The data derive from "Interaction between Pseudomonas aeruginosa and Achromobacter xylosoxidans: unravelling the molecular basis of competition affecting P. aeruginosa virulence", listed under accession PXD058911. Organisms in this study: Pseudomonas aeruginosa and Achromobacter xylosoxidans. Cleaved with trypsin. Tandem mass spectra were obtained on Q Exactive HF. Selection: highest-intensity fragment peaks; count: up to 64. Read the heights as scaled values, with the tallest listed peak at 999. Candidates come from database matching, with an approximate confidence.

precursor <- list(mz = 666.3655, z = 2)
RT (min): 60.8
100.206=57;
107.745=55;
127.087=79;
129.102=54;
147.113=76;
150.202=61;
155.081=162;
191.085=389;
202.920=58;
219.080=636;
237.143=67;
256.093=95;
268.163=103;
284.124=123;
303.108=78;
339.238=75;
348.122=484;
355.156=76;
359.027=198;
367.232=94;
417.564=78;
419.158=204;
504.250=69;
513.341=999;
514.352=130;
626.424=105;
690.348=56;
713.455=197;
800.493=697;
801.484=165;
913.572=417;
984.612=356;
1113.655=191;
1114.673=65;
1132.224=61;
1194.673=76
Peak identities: {"y1+ +K": 147.113, "y5+": 513.341, "y6+ +L": 626.424, "y7+ +S": 713.455, "y8+ +S": 800.493, "y9+ +L": 913.572, "y10+ +A": 984.612, "y11+ +Q[Deamidated]": 1113.655, "b2+ +M[Oxidation]A": 219.080, "b3+ +Q[Deamidated]": 348.122, "b4+ +A": 419.158, "y1-H2O+": 129.102, "b2-CH4SO+": 155.081, "b3-CH4SO+": 284.124, "a2+": 191.085, "internal PGLV": 367.232}
Match: M[Oxidation]AQ[Deamidated]ALSSLPGLVK
Match confidence: 0.99
Alternative assignments: none close
Chemical formula: C58H102N14O19S; Calculated mass: 1330.7166 Da; Mass error: -0.1 ppm; Backbone bonds with an ion: 8 of 12; Source protein: A-type flagellar hook-associated protein 2 (fliD, O33421); Taxon: Pseudomonas aeruginosa; Precursor neutral mass: 1330.716 Da; Order taken from the database: M1-A2, P9-V12